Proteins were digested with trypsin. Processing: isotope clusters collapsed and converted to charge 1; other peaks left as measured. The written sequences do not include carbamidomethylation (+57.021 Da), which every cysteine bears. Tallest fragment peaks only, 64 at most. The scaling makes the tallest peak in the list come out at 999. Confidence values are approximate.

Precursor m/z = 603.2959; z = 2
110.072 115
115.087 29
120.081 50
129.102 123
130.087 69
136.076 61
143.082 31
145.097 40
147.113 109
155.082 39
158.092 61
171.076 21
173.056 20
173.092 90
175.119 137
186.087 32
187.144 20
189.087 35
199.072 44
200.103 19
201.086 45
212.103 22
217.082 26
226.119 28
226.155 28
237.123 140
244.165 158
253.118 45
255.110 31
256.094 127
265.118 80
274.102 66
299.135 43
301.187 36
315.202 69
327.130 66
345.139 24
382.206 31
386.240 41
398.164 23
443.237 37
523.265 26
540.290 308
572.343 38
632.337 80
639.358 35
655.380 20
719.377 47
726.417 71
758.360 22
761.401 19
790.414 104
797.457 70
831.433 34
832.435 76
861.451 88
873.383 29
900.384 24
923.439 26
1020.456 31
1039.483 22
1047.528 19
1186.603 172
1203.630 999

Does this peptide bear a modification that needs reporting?
Yes, it has oxidation on M7.

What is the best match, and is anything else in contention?
* GDTAAAM[Oxidation]SVAAPK (99%)

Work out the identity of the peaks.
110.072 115 ?
115.087 29 ?
120.081 50 ?
129.102 123 y1-H2O
130.087 69 y1-NH3
136.076 61 ?
143.082 31 ?
145.097 40 ?
147.113 109 y1
155.082 39 ?
158.092 61 ?
171.076 21 ?
173.056 20 b2
173.092 90 ?
175.119 137 ?
186.087 32 ?
187.144 20 ?
189.087 35 ?
199.072 44 ?
200.103 19 ?
201.086 45 ?
212.103 22 ?
217.082 26 ?
226.119 28 ?
226.155 28 y2-H2O
237.123 140 ?
244.165 158 y2
253.118 45 ?
255.110 31 ?
256.094 127 b3-H2O
265.118 80 ?
274.102 66 b3
299.135 43 ?
301.187 36 ?
315.202 69 y3
327.130 66 b4-H2O
345.139 24 b4
382.206 31 ?
386.240 41 y4
398.164 23 b5-H2O
443.237 37 ?
523.265 26 ?
540.290 308 ?
572.343 38 y6
632.337 80 ?
639.358 35 ?
655.380 20 y7-CH4SO
719.377 47 y7
726.417 71 y8-CH4SO
758.360 22 ?
761.401 19 ?
790.414 104 y8
797.457 70 y9-CH4SO
831.433 34 ?
832.435 76 ?
861.451 88 y9
873.383 29 b10-H2O
900.384 24 ?
923.439 26 ?
1020.456 31 ?
1039.483 22 ?
1047.528 19 ?
1186.603 172 ?
1203.630 999 ?

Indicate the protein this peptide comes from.
Uncharacterized protein LOC118262567 (LOC118262567, A0A9R0EWE1, Spodoptera frugiperda), residues 320 to 332; number of other genes with the same peptide: 1.